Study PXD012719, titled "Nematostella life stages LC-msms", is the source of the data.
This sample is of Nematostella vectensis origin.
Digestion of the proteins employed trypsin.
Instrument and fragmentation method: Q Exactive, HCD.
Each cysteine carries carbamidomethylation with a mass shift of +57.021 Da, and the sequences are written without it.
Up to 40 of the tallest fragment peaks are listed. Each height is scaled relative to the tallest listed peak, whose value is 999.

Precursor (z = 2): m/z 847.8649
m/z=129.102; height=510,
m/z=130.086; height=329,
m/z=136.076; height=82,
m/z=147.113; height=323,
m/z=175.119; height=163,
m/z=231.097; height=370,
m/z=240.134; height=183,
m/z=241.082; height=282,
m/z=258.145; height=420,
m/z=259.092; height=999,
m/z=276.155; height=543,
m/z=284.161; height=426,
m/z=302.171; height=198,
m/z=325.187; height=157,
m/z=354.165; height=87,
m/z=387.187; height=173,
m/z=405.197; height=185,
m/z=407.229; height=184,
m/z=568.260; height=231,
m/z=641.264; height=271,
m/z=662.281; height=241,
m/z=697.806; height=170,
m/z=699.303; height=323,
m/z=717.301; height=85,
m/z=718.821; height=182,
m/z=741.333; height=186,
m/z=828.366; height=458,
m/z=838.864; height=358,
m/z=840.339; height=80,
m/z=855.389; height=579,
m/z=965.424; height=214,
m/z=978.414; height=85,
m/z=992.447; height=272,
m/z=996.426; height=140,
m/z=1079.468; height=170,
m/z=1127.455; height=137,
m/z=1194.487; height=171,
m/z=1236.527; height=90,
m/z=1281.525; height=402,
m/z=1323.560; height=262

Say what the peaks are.
129.102 is y1-H2O+ | 130.086 is y1-NH3+ | 136.076 is immonium Y | 147.113 is y1+ | 231.097 is a2+ | 241.082 is b2-H2O+ | 258.145 is y2-H2O+ | 259.092 is b2+ | 276.155 is y2+ | 354.165 is b3-H2O+ | 387.187 is y3-H2O+ | 405.197 is y3+ | 568.260 is y4+ | 662.281 is y11++ | 699.303 is y5+ | 718.821 is y12++ | 838.864 is precursor-H2O++ | 840.339 is b7+ | 855.389 is y7+ | 978.414 is b9-H2O+ | 992.447 is y8+ | 996.426 is b9+ | 1127.455 is b10+ | 1236.527 is y10+ | 1323.560 is y11+

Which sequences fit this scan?
- EEISDEHGVMYEEK	confident